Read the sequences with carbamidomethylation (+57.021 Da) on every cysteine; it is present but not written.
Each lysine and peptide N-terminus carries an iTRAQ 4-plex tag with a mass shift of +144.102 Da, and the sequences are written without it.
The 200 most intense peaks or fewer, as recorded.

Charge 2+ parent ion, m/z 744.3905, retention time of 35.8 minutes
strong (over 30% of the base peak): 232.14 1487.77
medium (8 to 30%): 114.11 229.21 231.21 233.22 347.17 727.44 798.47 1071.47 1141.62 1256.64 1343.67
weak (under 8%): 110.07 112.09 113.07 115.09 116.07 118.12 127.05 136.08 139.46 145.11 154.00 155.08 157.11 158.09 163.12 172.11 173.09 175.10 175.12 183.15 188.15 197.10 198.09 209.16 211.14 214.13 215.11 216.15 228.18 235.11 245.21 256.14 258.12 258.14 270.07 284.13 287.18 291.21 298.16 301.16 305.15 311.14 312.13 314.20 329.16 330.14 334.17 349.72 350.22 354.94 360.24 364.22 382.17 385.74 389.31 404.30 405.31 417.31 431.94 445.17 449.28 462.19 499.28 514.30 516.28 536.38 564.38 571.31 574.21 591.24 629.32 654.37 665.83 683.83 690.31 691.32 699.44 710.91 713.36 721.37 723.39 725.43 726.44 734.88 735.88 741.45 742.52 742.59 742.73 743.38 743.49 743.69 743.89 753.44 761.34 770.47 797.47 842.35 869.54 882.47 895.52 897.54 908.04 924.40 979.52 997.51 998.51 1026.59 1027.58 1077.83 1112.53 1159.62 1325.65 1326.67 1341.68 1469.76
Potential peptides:
#1 KFYAVEDN[Deamidated]GR	very high
Chemical formula: C61[13C]6H102N16[15N]2O20
Theoretical neutral mass: 1486.7660 Da
Precursor mass error: +0.3 ppm
Bonds covered: 9 of 9
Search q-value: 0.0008
Assigned peaks: y1 at 175.12, y2 at 232.14, y3 at 347.17, y4 at 462.19, y5 at 591.24, y6 at 690.31, y7 at 761.34, y8 at 924.40, y9 at 1071.47, b1 at 417.31, b2 at 564.38, b3 at 727.44, b4 at 798.47, b5 at 897.54, b6 at 1026.59, b7 at 1141.62, b7^2 at 571.31, b8 at 1256.64, y1-H2O at 157.11, y1-NH3 at 158.09, y2-H2O at 214.13, y2-NH3 at 215.11, y3-H2O at 329.16, y3-NH3 at 330.14, y4-NH3 at 445.17, y5-NH3 at 574.21, a1 at 389.31, a2 at 536.38, a3 at 699.44, a5 at 869.54, precursor at 1487.77, int(YA) at 235.11, int(FY) at 311.14, int(FYA) at 382.17, imm. R-NH3 at 112.09, imm. Y at 136.08, tag ion at 145.11, reporter at 114.11

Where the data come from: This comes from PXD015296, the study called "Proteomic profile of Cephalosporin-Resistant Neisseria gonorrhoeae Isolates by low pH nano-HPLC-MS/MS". The biological source of the sample is Neisseria gonorrhoeae. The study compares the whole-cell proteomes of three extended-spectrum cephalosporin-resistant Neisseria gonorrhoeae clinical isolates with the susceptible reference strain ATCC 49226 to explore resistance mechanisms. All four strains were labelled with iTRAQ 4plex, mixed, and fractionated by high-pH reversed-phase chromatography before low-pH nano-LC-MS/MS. Experimental condition: material: cells; medium: GC agar; time: 20 h growth; extract: whole-cell lysate, tryptic peptides; itraq channels: reference strain ATCC 49226 (114) and three cephalosporin-resistant clinical isolates (115, 116, 117). Digested with trypsin. Note that the instrument was Q Exactive.